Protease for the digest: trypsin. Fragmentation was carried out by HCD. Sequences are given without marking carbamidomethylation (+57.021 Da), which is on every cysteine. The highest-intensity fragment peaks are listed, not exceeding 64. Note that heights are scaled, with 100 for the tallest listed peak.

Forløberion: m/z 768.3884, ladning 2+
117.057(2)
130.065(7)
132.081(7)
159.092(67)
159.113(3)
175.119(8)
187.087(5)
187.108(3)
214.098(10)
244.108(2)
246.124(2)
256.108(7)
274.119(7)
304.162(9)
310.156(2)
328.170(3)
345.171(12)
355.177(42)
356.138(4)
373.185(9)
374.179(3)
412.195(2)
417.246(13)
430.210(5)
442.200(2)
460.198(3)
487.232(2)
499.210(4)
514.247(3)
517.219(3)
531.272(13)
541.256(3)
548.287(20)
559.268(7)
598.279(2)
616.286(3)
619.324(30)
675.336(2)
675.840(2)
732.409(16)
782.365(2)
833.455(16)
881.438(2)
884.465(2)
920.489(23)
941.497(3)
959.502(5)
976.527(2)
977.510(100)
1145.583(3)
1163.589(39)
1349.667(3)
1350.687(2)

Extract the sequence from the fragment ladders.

With a charge of 2+, the precursor at m/z 768.3884 amounts to 1534.762 Da as a neutral molecule.

The y series goes from the C-terminus, and its starting value is water plus a proton (19.018):
y1 175.119: +156.101 = R
y2 304.162: +129.043 = maybe E
y3 417.246: +113.084 = L/I
y4 548.287: +131.041 = M
y5 619.324: +71.037 = A
y6 732.409: +113.085 = L/I
y7 833.455: +101.046 = T
y8 920.489: +87.034 = S
y9 977.510: +57.021 = G
y10 1163.589: +186.079 = W
y11 1349.667: +186.078 = W
How far from the last y ion to MH+? 186.10 = a gap that could be S + V

b ions read from the N-terminal end; the starting point is a proton (1.007):
b2 187.108: +186.101 = a gap that could be S + V
b3 373.185: +186.077 = W
b4 559.268: +186.083 = W
b5 616.286: +57.018 = G

That gives {186.101}WWGSTLAML{129.043}R; these steps do not settle the rest. Each L may be isoleucine.

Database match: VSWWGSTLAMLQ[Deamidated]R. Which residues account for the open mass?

186.101 Da is VS, whose residues add up to 186.100.
129.043 Da is Q[Deamidated], whose residues add up to 129.043.
The whole peptide comes to 1534.760 Da, against 1534.762 measured.

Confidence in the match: secure, 99%
Peak identities: {"imm W": 159.092, "a2": 159.113, "y1": 175.119, "b2": 187.108, "int(WG)": 244.108, "int(SW-CO)": 246.124, "int(SW-H2O)": 256.108, "int(SW)": 274.119, "y2": 304.162, "b3-H2O": 355.177, "b3": 373.185, "y3": 417.246, "int(SWW)": 460.198, "int(SWWG)": 517.219, "a4": 531.272, "b4-H2O": 541.256, "y4": 548.287, "b4": 559.268, "b5-H2O": 598.279, "b5": 616.286, "y5": 619.324, "y11(2+)": 675.336, "y11(2+) 13C": 675.840, "y6": 732.409, "y7": 833.455, "y8": 920.489, "y9-H2O": 959.502, "y9": 977.510, "y10-H2O": 1145.583, "y10": 1163.589, "y11": 1349.667}